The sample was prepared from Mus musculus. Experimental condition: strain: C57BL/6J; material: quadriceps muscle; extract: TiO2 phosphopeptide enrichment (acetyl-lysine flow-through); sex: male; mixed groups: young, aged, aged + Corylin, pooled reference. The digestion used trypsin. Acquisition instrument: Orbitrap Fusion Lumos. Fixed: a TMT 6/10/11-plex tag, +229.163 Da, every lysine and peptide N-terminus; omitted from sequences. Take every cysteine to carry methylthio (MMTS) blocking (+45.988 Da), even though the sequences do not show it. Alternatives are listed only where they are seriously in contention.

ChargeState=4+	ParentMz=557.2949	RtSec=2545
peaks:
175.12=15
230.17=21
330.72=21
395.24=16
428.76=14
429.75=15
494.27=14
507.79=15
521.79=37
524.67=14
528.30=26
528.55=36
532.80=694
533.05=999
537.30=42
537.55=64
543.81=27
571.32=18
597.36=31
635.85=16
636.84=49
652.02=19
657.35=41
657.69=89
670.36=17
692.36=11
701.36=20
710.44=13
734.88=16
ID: VRELEGEVES[Phospho]EQKR [0.99]
Calculated monoisotopic mass: 2225.1459 Da
Source protein: Myosin-2 (Myh2, G3UW82)
Location: 1826-1839
Taxon: Mus musculus
Observed mass: 2225.150 Da
Order not fixed by the main ion series: V1-E5, G6-E7, Q12-K13
What each peak is:
y1: 175.12
cleaved tag: 230.17
y3^2: 330.72
y4^2: 395.24
b5^2: 428.76
y5-H3PO4^2: 429.75
y6-H3PO4^2: 494.27
b7^2: 521.79
parent-H3PO4^4: 532.80
parent-H3PO4^4 M+1: 533.05
y7-H3PO4^2: 543.81
b8^2: 571.32
b3-NH3: 597.36
b9^2: 635.85
y9-H3PO4^2: 636.84
b10-H3PO4^2: 670.36
y10-H3PO4^2: 701.36
b4-NH3: 710.44
b11-H3PO4^2: 734.88